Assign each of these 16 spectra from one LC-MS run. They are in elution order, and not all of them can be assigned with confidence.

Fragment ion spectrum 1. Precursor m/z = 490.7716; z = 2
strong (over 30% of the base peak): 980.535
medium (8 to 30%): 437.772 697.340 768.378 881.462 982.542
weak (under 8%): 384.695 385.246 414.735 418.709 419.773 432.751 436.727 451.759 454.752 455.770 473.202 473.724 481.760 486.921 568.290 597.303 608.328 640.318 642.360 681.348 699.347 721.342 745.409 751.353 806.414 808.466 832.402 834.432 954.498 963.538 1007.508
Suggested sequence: VLAGHDNRV [very likely]
Theoretical neutral mass: 979.5199 Da; Intensity explained: 61%; Bonds covered: 4 of 8; Order taken from the database: H5-V9
Marked peaks: 980.535 (precursor) | 768.378 (y7) | 881.462 (y8) | 697.340 (y6) | 384.695 (y7++) | 751.353 (y7-NH3) | 481.760 (precursor-H2O++) | 640.318 (y5)

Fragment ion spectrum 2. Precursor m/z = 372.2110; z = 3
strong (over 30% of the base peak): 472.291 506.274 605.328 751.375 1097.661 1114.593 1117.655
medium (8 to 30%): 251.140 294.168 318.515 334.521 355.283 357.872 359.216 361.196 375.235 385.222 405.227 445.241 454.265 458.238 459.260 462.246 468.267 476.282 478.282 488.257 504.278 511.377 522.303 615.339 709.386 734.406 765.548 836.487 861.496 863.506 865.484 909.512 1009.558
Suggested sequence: RTFTHPSRL [very likely]
Theoretical neutral mass: 1113.6043 Da; Intensity explained: 23%; Bonds covered: 4 of 8; Order taken from the database: R1-F3, S7-L9
Marked peaks: 472.291 (y4) | 506.274 (b4) | 478.282 (a4) | 454.265 (y4-H2O) | 375.235 (y3) | 405.227 (b3) | 488.257 (b4-H2O)

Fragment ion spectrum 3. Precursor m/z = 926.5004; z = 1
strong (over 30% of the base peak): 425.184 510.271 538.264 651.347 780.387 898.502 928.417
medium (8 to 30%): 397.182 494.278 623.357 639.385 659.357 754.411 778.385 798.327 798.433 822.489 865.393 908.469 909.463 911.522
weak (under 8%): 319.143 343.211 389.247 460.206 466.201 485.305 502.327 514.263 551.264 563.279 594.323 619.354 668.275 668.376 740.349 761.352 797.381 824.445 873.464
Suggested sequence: TADHLIEK [very likely]
Theoretical neutral mass: 925.4869 Da; Intensity explained: 55%; Bonds covered: 6 of 7; Order taken from the database: T1-A2
Marked peaks: 538.264 (b5) | 651.347 (b6) | 780.387 (b7) | 425.184 (b4) | 510.271 (a5) | 639.385 (y5) | 623.357 (a6) | 397.182 (a4) | 909.463 (precursor-NH3) | 754.411 (y6) | 502.327 (y4) | 485.305 (y4-NH3) | 389.247 (y3)

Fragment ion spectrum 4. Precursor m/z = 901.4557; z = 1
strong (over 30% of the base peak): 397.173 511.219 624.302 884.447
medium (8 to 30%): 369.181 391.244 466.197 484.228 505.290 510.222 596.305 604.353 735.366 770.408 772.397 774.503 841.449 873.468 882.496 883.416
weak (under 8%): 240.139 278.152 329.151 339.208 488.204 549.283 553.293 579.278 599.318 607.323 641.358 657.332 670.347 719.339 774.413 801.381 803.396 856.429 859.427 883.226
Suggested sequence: (pyro)-QADVNLKM [very likely]
Theoretical neutral mass: 900.4375 Da; Intensity explained: 61%; Bonds covered: 4 of 7; Order taken from the database: Q1-D3, K7-M8
Marked peaks: 511.219 (b5) | 624.302 (b6) | 884.447 (precursor-NH3) | 397.173 (b4) | 596.305 (a6) | 604.353 (y5) | 369.181 (a4) | 772.397 (y7-H2O) | 735.366 (b7-NH3) | 505.290 (y4) | 391.244 (y3) | 329.151 (int(DVN)) | 278.152 (y2)

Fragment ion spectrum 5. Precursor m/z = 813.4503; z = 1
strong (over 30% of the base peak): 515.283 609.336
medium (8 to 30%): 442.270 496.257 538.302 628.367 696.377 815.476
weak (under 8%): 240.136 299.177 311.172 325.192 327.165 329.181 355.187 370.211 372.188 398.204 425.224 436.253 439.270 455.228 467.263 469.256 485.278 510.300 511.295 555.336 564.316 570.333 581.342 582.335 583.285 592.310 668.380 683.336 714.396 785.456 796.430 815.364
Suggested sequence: GQIPAAASV [very likely]
Theoretical neutral mass: 812.4392 Da; Intensity explained: 69%; Bonds covered: 6 of 8; Order taken from the database: G1-Q2, P4-A5
Marked peaks: 515.283 (y6) | 609.336 (b7) | 538.302 (b6) | 628.367 (y7) | 696.377 (b8) | 311.172 (int(PAAA)) | 510.300 (a6) | 329.181 (y4-H2O) | 668.380 (a8) | 439.270 (a5) | 467.263 (b5) | 398.204 (int(PAAAS)) | 796.430 (precursor-NH3) | 299.177 (b3) | 240.136 (int(PAA)) | 581.342 (a7) | 592.310 (b7-NH3) | 511.295 (a6 13C)

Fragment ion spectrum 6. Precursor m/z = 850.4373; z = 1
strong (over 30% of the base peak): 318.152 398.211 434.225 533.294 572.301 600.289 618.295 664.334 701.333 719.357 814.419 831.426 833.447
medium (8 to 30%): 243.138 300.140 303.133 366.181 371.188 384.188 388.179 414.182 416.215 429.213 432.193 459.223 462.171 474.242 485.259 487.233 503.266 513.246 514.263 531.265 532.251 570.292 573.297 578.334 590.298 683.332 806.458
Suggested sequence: SVMVGGSTL [near certain]
Theoretical neutral mass: 849.4266 Da; Intensity explained: 52%; Bonds covered: 7 of 8; Order taken from the database: S1-V2
Marked peaks: 533.294 (y6) | 664.334 (y7) | 719.357 (b8) | 701.333 (b8-H2O) | 618.295 (b7) | 318.152 (b3) | 600.289 (b7-H2O) | 434.225 (y5) | 503.266 (a6) | 590.298 (a7) | 416.215 (y5-H2O) | 474.242 (b5) | 531.265 (b6) | 303.133 (int(GGST)) | 513.246 (b6-H2O)

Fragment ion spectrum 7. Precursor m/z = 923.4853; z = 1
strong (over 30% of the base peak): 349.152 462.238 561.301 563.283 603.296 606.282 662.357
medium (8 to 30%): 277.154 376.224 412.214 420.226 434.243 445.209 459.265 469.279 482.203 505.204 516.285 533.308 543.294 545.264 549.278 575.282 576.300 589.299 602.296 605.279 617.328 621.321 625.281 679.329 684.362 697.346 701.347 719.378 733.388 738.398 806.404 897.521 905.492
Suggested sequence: GQYLVTGSV [very likely]
Theoretical neutral mass: 922.4760 Da; Intensity explained: 49%; Bonds covered: 7 of 8; Order taken from the database: G1-Q2
Marked peaks: 462.238 (b4) | 561.301 (b5) | 349.152 (b3) | 662.357 (b6) | 719.378 (b7) | 905.492 (precursor-H2O) | 806.404 (b8) | 445.209 (b4-NH3) | 533.308 (a5) | 376.224 (int(YLV)) | 738.398 (y7) | 434.243 (a4) | 701.347 (b7-H2O) | 543.294 (b5-H2O) | 277.154 (int(YL))

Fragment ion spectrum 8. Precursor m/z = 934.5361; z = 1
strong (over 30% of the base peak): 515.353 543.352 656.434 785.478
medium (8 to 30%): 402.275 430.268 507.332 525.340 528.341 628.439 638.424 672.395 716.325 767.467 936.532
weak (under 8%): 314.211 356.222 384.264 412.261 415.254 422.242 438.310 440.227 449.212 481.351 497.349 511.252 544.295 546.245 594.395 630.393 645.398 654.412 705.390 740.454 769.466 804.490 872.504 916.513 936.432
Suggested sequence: KTSIILEM [very likely]
Theoretical neutral mass: 933.5205 Da; Intensity explained: 74%; Bonds covered: 5 of 7; Order taken from the database: K1-T2, S3-I4
Marked peaks: 656.434 (b6) | 785.478 (b7) | 515.353 (a5) | 543.352 (b5) | 402.275 (a4) | 430.268 (b4) | 628.439 (a6) | 638.424 (b6-H2O) | 767.467 (b7-H2O) | 525.340 (b5-H2O) | 415.254 (int(TSII)) | 916.513 (precursor-H2O) | 412.261 (b4-H2O) | 314.211 (int(SII)) | 356.222 (int(ILE)) | 705.390 (y6)

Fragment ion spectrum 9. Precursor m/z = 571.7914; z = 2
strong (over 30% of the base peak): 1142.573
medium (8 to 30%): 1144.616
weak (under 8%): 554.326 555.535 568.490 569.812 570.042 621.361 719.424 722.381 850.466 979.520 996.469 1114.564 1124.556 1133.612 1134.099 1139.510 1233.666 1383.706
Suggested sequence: YEMVSRVMK [very likely]
Theoretical neutral mass: 1141.5624 Da; Intensity explained: 73%; Bonds covered: 4 of 8; Order taken from the database: V4-M8
Marked peaks: 1142.573 (precursor) | 850.466 (y7) | 979.520 (y8) | 719.424 (y6) | 996.469 (b8)

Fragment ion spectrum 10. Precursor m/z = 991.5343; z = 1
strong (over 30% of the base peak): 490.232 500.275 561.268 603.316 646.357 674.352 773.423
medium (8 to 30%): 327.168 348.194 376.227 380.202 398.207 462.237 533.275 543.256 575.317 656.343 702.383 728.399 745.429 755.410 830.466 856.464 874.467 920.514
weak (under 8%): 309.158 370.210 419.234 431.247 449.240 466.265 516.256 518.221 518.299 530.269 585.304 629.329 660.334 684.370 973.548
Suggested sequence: APGTAYLVTV [very likely]
Theoretical neutral mass: 990.5386 Da; Intensity explained: 74%; Bonds covered: 7 of 9; Order taken from the database: P2-T4
Marked peaks: 773.423 (b8) | 674.352 (b7) | 561.268 (b6) | 603.316 (int(PGTAYL)) | 646.357 (a7) | 490.232 (int(PGTAY)) | 533.275 (a6) | 656.343 (b7-H2O) | 543.256 (b6-H2O) | 745.429 (a8) | 327.168 (b4) | 398.207 (b5) | 874.467 (b9) | 755.410 (b8-H2O) | 380.202 (b5-H2O) | 856.464 (b9-H2O) | 920.514 (y9) | 348.194 (int(AYL)) | 376.227 (int(YLV)) | 449.240 (int(TAYL)) | 973.548 (precursor-H2O) | 370.210 (a5)

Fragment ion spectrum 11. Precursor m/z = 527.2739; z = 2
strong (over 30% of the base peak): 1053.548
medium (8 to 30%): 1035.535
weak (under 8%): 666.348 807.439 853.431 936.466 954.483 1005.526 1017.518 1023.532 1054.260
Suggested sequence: no confident match

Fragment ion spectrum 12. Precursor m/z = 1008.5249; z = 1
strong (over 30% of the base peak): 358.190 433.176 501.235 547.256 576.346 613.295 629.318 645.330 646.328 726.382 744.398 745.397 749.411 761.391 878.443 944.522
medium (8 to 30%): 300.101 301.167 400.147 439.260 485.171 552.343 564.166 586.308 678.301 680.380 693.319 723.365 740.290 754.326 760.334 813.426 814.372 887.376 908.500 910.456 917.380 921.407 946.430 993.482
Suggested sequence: QPGDRPEPL [toss-up] / QPGPKGDRGP [long shot]
Marked peaks (first sequence): 358.190 (y3) | 726.382 (y6)

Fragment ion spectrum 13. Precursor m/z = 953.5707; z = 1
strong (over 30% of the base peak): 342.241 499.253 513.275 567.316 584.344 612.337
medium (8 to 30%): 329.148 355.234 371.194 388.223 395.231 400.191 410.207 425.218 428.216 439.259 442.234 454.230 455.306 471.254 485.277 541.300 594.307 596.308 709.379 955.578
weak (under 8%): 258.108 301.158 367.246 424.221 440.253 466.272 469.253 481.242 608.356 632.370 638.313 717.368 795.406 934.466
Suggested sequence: AVAEQIPLL [toss-up] / ADLAGALPIL [toss-up]
Marked peaks (first sequence): 612.337 (b6) | 499.253 (b5) | 342.241 (y3) | 584.344 (a6) | 329.148 (int(AEQ)) | 371.194 (b4) | 442.234 (int(AEQI)) | 471.254 (a5) | 428.216 (int(VAEQ)) | 481.242 (b5-H2O) | 258.108 (int(EQ))

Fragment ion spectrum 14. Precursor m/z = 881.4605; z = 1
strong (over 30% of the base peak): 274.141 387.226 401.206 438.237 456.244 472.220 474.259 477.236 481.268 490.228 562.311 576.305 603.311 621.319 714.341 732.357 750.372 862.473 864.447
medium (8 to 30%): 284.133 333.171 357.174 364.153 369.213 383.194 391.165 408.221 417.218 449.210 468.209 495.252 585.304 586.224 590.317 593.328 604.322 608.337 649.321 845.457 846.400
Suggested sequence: SSVLSFEI [very likely]
Theoretical neutral mass: 880.4542 Da; Intensity explained: 56%; Bonds covered: 5 of 7; Order taken from the database: S1-V3
Marked peaks: 750.372 (b7) | 456.244 (b5-H2O) | 732.357 (b7-H2O) | 603.311 (b6-H2O) | 387.226 (b4) | 474.259 (b5) | 274.141 (b3) | 621.319 (b6) | 864.447 (precursor-NH3) | 477.236 (y4-H2O) | 608.337 (y5) | 408.221 (y3) | 364.153 (int(SFE)) | 495.252 (y4) | 604.322 (b6-H2O 13C) | 593.328 (a6) | 369.213 (b4-H2O) | 590.317 (y5-H2O)

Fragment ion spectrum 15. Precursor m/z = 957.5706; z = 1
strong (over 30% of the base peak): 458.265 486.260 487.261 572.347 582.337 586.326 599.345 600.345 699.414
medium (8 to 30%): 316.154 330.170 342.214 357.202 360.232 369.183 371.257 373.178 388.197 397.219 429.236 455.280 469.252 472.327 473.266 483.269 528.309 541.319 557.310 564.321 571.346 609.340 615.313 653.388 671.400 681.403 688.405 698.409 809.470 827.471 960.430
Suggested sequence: LSDGIAILVG [very likely]
Theoretical neutral mass: 956.5542 Da; Intensity explained: 14%; Bonds covered: 4 of 9; Order taken from the database: L1-D3, I7-G10
Marked peaks: 486.260 (b5) | 458.265 (a5) | 557.310 (b6) | 373.178 (b4) | 316.154 (b3) | 472.327 (y5)

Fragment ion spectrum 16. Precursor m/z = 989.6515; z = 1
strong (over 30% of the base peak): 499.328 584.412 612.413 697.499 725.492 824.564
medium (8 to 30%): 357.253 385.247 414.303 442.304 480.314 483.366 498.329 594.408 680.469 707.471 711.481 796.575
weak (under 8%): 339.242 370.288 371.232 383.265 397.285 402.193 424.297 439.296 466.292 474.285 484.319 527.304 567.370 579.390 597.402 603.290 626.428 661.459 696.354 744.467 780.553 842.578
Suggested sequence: KVTLGLLVF [very likely]
Theoretical neutral mass: 988.6321 Da; Intensity explained: 72%; Bonds covered: 5 of 8; Order taken from the database: K1-L4
Marked peaks: 725.492 (b7) | 824.564 (b8) | 697.499 (a7) | 612.413 (b6) | 584.412 (a6) | 499.328 (b5) | 385.247 (int(TLGL)) | 442.304 (b4) | 796.575 (a8) | 594.408 (b6-H2O) | 414.303 (a4) | 707.471 (b7-H2O) | 383.265 (int(GLLV)) | 744.467 (y7-H2O) | 397.285 (int(LGLL)) | 371.232 (int(VTLG)) | 424.297 (b4-H2O)

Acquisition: The sample comes from Homo sapiens. The study asks how interferon-alpha changes the HLA class I peptide repertoire presented by pancreatic beta cells, relevant to type 1 diabetes. This dataset holds the validation arm: HLA-I-bound peptides eluted from untreated primary human islet preparations from two non-diabetic donors, each injected twice. No protease step here; the peptides were measured undigested. Mass spectrometer used: timsTOF SCP.